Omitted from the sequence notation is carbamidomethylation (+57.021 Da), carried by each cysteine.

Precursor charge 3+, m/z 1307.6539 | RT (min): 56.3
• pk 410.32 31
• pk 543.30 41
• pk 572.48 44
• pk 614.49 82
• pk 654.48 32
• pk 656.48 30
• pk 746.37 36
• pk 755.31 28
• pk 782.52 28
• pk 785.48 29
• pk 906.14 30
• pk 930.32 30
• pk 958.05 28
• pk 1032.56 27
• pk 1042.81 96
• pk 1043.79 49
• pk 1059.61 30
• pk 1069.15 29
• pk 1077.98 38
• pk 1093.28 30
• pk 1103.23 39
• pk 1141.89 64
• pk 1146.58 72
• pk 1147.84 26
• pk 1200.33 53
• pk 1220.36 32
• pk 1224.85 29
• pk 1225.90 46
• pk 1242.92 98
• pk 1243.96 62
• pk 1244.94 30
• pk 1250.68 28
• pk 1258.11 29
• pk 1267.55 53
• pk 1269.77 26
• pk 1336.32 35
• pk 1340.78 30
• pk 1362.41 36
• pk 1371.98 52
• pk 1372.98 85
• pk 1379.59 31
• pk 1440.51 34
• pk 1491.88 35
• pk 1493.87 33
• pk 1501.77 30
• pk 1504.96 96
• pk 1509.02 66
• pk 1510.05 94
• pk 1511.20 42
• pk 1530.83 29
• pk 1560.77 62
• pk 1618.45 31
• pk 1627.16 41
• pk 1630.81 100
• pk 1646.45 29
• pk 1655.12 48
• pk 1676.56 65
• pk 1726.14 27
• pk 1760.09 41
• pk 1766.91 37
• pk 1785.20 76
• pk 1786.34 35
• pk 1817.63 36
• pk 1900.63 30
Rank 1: DNENVVNEYSSHLEKHQLYIHETVNSNIPTKLR (confidence 90%)
Elemental formula: C170H266N50O57; Precursor error: -1.4 ppm; Bonds covered: 15 of 32; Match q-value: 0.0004; Stretches of unproven order: N2-V5, V6-N7, E8-S10, S11-H12, K15-L18, Y19-I20, N25-I28, P29-K31, L32-R33
Fragment annotation:
b5+: 572.48
y5+: 614.49
b6-NH3+: 654.48
y13++: 755.31
b7+: 785.48
y9+: 1042.81
y9+ iso1: 1043.79
b9-H2O+: 1059.61
b18++: 1069.15
y10+: 1141.89
y19++: 1146.58
y11-H2O+: 1224.85
y11+: 1242.92
y11+ iso1: 1243.96
y21++: 1267.55
y32+++: 1269.77
y12+: 1371.98
y23++: 1379.59
b24++: 1440.51
b13+: 1501.77
y13+: 1509.02
b14+: 1630.81
y15+: 1785.20
y15+ iso1: 1786.34
b31++: 1817.63

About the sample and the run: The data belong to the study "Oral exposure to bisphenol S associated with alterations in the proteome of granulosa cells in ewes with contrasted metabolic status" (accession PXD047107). The sample is from Ovis aries. The study examines how chronic oral bisphenol S exposure (0 or 50 µg/kg/day) affects the granulosa cell proteome of ewes on restricted or well-fed diets, in a 2x2 design with 4 pooled biological replicates per group. Conditions of this sample: strain: Ile-de-France; material: granulosa cells from preovulatory follicles; fraction: gel band 1. The peptides result from digestion with trypsin. Instrument: LTQ Orbitrap Velos. Fragment m/z values are accurate only to about 0.5.